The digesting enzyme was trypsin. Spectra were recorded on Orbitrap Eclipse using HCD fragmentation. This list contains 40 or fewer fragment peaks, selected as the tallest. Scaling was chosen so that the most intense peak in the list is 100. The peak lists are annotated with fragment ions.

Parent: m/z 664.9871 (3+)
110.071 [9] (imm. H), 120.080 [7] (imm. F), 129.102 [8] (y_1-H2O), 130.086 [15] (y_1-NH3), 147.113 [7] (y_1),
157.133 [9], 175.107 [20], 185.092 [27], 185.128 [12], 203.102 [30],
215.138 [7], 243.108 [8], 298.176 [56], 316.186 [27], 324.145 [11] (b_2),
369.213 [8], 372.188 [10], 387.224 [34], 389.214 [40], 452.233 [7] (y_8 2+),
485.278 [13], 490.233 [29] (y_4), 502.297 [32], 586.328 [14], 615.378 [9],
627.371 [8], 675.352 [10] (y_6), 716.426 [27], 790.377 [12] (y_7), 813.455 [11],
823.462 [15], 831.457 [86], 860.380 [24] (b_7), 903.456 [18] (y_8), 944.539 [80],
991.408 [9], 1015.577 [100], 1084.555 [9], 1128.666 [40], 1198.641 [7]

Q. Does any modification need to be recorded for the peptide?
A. No, none.

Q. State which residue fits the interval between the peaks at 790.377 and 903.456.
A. Here the gap is 113.079, a match for leucine or isoleucine (L/I) with its residue mass of 113.084.

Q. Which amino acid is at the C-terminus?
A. Lysine [K].

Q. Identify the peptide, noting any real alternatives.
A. HWFFAGNMVIDGKPMDK, confident, 99%
Another precursor seems to contribute: TTIAIDTILNQK [z=2] - b_2 at 203.102 | b_3 at 316.186 | b_4 at 387.224 | y_3 at 389.214 | y_4 at 502.297 | y_5 at 615.378 | y_6 at 716.426 | y_7 at 831.457 | y_8 at 944.539 | y_9 at 1015.577 | y_10 at 1128.666